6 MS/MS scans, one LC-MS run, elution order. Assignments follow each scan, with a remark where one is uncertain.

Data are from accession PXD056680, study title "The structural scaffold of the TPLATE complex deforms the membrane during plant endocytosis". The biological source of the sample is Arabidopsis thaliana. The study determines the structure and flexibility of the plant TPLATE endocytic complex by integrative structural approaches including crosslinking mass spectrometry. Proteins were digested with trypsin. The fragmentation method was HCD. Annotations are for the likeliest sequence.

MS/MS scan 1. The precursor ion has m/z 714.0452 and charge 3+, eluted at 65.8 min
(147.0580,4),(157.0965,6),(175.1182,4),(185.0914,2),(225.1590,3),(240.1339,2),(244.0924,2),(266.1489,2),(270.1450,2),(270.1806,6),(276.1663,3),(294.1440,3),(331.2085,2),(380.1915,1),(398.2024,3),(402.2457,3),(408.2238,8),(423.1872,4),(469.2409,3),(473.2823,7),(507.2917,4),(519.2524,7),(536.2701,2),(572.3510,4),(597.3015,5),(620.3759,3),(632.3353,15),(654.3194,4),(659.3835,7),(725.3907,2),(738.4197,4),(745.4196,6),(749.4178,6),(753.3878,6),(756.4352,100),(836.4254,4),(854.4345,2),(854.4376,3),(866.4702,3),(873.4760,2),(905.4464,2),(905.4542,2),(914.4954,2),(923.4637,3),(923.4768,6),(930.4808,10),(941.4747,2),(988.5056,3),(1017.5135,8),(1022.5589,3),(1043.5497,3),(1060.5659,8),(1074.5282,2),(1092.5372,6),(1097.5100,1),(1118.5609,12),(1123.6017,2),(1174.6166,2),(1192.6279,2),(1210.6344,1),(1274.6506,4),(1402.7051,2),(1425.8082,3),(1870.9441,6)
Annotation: none made
Best hit: none found
Measured neutral mass: 2139.114 Da

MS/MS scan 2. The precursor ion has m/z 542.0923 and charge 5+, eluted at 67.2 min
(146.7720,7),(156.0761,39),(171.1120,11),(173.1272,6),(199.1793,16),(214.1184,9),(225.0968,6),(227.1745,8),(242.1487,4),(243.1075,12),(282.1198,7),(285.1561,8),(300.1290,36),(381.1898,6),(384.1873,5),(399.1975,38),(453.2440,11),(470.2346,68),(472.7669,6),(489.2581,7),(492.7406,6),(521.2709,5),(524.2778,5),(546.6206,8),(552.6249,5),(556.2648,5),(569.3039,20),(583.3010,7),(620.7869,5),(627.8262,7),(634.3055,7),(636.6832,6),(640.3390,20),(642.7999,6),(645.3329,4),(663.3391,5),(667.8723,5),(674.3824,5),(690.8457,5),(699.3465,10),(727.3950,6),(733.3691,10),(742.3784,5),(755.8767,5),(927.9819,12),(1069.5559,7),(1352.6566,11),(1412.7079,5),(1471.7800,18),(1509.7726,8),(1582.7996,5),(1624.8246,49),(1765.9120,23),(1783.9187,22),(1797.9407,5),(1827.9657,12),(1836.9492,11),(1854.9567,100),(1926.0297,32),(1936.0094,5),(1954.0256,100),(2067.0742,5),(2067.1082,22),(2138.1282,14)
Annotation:
156.08  y1
243.11  y2
300.13  y3
399.20  y4
470.23  y5
569.30  y6
285.16  y6++
640.34  y7
472.77  b9++
1471.78  b14
552.62  b16+++
1783.92  b17
1854.96  b18
927.98  b18++
1954.03  b19
2067.11  b20
2138.13  b21
225.10  y2-H2O
282.12  y3-H2O
381.19  y4-H2O
1765.91  b17-H2O
1836.95  b18-H2O
1936.01  b19-H2O
1926.03  a19
171.11  int AV
242.15  int LQ
384.19  int PSQA
Best hit: GVSKPLQPHTAAFHPSQAVIAVAVGSH, 90%
Mods: none
Bonds covered: 13 of 26
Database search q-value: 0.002
Measured neutral mass: 2705.425 Da

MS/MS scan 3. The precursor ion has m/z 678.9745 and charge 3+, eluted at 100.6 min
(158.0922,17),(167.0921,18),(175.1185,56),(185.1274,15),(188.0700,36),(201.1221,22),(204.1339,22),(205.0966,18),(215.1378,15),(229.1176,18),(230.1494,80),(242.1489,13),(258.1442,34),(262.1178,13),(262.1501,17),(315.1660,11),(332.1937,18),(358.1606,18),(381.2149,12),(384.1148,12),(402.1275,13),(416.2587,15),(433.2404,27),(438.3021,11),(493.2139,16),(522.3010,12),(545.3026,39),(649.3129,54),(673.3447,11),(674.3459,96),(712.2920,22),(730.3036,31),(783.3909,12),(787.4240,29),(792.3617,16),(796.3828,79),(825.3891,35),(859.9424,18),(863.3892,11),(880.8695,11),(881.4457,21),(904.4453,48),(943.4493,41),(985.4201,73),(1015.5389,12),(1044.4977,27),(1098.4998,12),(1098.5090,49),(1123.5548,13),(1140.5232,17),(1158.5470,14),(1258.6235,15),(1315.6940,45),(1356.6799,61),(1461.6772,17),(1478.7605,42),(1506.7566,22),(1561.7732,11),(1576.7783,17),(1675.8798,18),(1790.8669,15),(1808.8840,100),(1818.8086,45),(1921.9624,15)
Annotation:
204.13  y2
332.19  y4
433.24  y5
649.31  y7
796.38  y8
943.45  y9
1044.50  y10
1158.55  y11
201.12  b2
258.14  b3
315.17  b4
730.30  b8
1140.52  y11-H2O
880.87  y17-NH3++
712.29  b8-H2O
230.15  a3
402.13  int GGD[+57.0215]D
Best hit: TVGGGD[+57.0215]DAFNTFFSETGAGK, 35%; else TVGGGDD[+57.0215]AFNTFFSETGAGK, 35%; else [+57.0215]-TVGGGDDAFNTFFSETGAGK, 5%
Localization is not certain.
Measured neutral mass: 2033.902 Da

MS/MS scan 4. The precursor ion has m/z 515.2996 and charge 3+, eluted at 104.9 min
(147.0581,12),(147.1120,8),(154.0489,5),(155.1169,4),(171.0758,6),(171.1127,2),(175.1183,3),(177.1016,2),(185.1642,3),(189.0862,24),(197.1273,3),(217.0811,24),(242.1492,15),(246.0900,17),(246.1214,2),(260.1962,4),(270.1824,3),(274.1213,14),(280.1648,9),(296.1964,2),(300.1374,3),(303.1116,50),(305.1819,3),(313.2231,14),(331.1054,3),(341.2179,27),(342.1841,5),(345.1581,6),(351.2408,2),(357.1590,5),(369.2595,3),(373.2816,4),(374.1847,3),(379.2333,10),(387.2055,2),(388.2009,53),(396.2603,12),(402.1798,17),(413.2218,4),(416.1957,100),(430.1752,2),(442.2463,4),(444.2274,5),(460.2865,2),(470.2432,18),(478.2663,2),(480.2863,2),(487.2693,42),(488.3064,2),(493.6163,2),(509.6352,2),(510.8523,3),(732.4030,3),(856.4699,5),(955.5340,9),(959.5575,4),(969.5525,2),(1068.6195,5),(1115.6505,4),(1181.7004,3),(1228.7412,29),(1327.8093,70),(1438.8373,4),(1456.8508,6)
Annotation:
147.11  y1
260.20  y2
373.28  y3
488.31  y4
959.56  y8
480.29  y8++
1115.65  y9
1228.74  y10
1327.81  y11
1456.85  y12
217.08  b2
1438.84  y12-H2O
189.09  a2
369.26  int VLR
Best hit: SEVLRPFVQDLLK, 98%
Mods: none
Bonds covered: 9 of 12
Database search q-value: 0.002
Measured neutral mass: 1542.877 Da

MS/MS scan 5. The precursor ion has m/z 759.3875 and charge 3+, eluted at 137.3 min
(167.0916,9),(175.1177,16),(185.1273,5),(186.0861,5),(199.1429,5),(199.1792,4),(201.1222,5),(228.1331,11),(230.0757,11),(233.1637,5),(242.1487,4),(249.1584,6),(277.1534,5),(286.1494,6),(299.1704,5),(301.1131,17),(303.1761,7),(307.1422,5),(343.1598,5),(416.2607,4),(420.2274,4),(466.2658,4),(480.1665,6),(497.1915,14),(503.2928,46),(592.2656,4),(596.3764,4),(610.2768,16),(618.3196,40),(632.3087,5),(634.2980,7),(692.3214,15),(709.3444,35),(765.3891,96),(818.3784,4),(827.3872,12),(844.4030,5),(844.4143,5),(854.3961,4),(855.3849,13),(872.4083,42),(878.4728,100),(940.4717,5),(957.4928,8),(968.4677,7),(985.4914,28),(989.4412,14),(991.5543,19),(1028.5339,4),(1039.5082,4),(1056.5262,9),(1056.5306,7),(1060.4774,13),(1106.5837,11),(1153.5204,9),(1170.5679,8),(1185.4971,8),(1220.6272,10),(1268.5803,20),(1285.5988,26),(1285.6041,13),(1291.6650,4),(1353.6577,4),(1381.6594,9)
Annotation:
175.12  y1
632.31  y5
818.38  y6
989.44  y8
968.47  y17++
228.13  b2
596.38  b6
466.27  b5-NH3
Best hit: LNLAALIFANM[+15.9949]VGNE[+57.0215]NTQNR, 40%
Measured neutral mass: 2275.141 Da

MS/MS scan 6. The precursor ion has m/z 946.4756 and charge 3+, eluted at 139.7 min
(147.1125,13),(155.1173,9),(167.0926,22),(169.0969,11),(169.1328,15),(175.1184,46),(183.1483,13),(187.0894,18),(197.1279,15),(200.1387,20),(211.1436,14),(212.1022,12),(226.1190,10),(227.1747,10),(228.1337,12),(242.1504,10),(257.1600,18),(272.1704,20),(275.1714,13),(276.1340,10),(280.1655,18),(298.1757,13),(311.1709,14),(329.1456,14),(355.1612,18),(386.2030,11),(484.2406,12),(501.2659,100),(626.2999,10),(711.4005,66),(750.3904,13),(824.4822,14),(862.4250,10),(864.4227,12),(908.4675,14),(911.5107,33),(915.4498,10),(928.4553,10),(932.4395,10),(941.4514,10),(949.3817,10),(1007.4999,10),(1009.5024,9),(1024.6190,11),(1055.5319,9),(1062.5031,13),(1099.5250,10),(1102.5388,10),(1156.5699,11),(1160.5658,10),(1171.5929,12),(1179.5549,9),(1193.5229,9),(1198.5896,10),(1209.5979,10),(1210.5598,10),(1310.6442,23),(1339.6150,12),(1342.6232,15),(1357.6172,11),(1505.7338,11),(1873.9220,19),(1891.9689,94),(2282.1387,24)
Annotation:
175.12  y1
750.39  y11++
915.45  y14++
2282.14  y18
1198.59  y19++
329.15  b3
Best hit: VNDLNPEILDTNPELFFH[+57.0215]LQQQR, 30%; else VNDLNPEILDTNPE[+57.0215]LFFHLQQQR, 5%
Localization is not certain.
Measured neutral mass: 2836.405 Da